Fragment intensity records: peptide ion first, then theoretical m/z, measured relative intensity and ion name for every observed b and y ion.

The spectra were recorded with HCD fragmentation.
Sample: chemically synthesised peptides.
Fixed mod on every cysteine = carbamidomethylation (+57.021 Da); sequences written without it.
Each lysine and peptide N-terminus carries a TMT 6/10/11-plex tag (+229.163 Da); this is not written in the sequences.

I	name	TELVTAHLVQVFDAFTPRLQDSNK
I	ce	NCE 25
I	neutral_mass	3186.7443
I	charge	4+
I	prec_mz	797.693
#;Mass;Relative (%);label
1;376.276;4.8;y1
2;491.282;42.8;b7++
3;547.824;76.2;b8++
4;577.351;9.5;y3
5;593.841;9.5;y8++
6;597.358;66.7;b9++
7;644.365;4.8;y9++
8;661.388;52.4;b10++
9;710.922;61.9;b11++
10;717.899;19.0;y10++
11;753.417;33.3;y11++
12;782.092;9.5;y18+++
13;784.456;14.3;b12++
14;810.931;28.6;y12++
15;841.969;19.0;b13++
16;844.498;9.5;b6
17;871.141;4.8;b21+++
18;877.488;14.3;b14++
19;884.465;100.0;y13++
20;933.999;38.1;y14++
21;951.022;4.8;b15++
22;981.557;4.8;b7
23;998.029;66.7;y15++
24;1001.546;4.8;b16++
25;1047.563;57.1;y16++
26;1104.105;19.0;y17++

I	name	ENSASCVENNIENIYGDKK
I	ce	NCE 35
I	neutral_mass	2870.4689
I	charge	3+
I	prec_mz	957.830
#;Mass;Relative (%);label
1;359.213;27.0;b1
2;367.270;100.0;y2++
3;376.276;45.0;y1
4;424.784;7.0;y3++
5;453.295;13.0;y4++
6;473.256;23.0;b2
7;534.826;37.0;y5++
8;560.288;32.0;b3
9;591.368;14.0;y6++
10;631.325;55.0;b4
11;648.390;27.0;y7++
12;712.911;10.0;y8++
13;718.357;40.0;b5
14;733.534;61.0;y2
15;769.453;11.0;y9++
16;826.475;9.0;y10++
17;848.561;14.0;y3
18;878.388;80.0;b6
19;883.496;13.0;y11++
20;905.582;59.0;y4
21;948.017;5.0;y12++
22;977.456;61.0;b7
23;1068.645;90.0;y5
24;1106.499;53.0;b8
25;1121.083;4.0;y15++
26;1156.601;5.0;y16++
27;1220.542;28.0;b9
28;1248.607;7.0;b18++
29;1295.772;31.0;y7
30;1334.584;35.0;b10
31;1424.815;29.0;y8
32;1447.668;8.0;b11
33;1537.899;6.0;y9
34;1576.711;6.0;b12

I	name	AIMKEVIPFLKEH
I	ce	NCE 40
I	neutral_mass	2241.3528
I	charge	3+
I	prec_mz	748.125
#;Mass;Relative (%);label
1;156.077;28.0;y1
2;285.119;4.0;y2
3;301.207;25.0;b1
4;378.234;2.0;y4++
5;414.291;17.0;b2
6;451.799;10.0;b4++
7;500.295;5.0;y6++
8;516.320;100.0;b5++
9;545.332;11.0;b3
10;556.837;1.0;y7++
11;565.854;65.0;b6++
12;622.396;35.0;b7++
13;642.377;13.0;y3
14;670.922;2.0;b8++
15;744.457;7.0;b9++
16;755.461;7.0;y4
17;800.999;1.0;b10++
18;849.521;2.0;y10++
19;915.042;2.0;y11++
20;999.582;36.0;y6
21;1031.632;13.0;b5
22;1112.667;4.0;y7
23;1130.701;10.0;b6
24;1211.735;2.0;y8
25;1243.785;8.0;b7
26;1340.778;2.0;y9

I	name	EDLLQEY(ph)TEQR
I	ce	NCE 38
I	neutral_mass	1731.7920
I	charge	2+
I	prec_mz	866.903
#;Mass;Relative (%);label
1;175.119;43.0;y1
2;303.178;56.0;y2
3;359.213;25.0;b1
4;432.220;5.0;y3
5;474.240;100.0;b2
6;533.268;7.0;y4
7;587.324;45.0;b3
8;700.408;41.0;b4
9;776.297;13.0;y5
10;828.466;28.0;b5
11;905.340;8.0;y6
12;957.509;24.0;b6
13;1146.483;11.0;y8
14;1200.539;6.0;b7
15;1259.567;19.0;y9
16;1374.594;7.0;y10

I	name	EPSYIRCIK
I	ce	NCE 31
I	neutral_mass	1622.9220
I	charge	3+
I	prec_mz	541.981
#;Mass;Relative (%);label
1;245.184;2.0;y2++
2;325.199;8.0;y3++
3;359.213;76.0;b1
4;376.276;54.0;y1
5;403.249;4.0;y4++
6;456.266;1.0;b2
7;488.277;40.0;b6++
8;489.360;26.0;y2
9;543.298;10.0;b3
10;568.292;10.0;b7++
11;584.839;2.0;y7++
12;633.366;100.0;y8++
13;649.390;34.0;y3
14;706.361;34.0;b4
15;819.445;9.0;b5

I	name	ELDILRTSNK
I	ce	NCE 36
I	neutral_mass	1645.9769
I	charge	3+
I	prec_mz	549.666
#;Mass;Relative (%);label
1;359.213;10.5;b1
2;376.276;10.5;y1
3;417.753;5.3;y5++
4;472.297;5.3;b2
5;474.295;1.8;y6++
6;485.300;12.3;b6++
7;490.319;14.0;y2
8;530.837;100.0;y7++
9;535.824;1.8;b7++
10;577.351;19.3;y3
11;579.340;1.8;b8++
12;587.324;80.7;b3
13;636.361;5.3;b9++
14;644.893;15.8;y9++
15;678.398;31.6;y4
16;700.408;35.1;b4
17;813.492;10.5;b5

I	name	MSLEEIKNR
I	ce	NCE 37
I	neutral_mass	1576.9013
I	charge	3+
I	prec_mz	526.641
#;Mass;Relative (%);label
1;175.119;94.4;y1
2;289.162;16.7;y2
3;323.714;11.1;y3++
4;361.211;38.9;b1
5;380.256;83.3;y4++
6;444.777;72.2;y5++
7;448.243;66.7;b2
8;509.298;11.1;y6++
9;561.327;72.2;b3
10;565.840;16.7;y7++
11;609.356;66.7;y8++
12;645.381;50.0;b7++
13;690.369;100.0;b4
14;702.402;94.4;b8++
15;759.504;11.1;y4
16;819.412;94.4;b5
17;888.546;11.1;y5
18;932.496;16.7;b6
19;1017.589;16.7;y6
20;1217.705;16.7;y8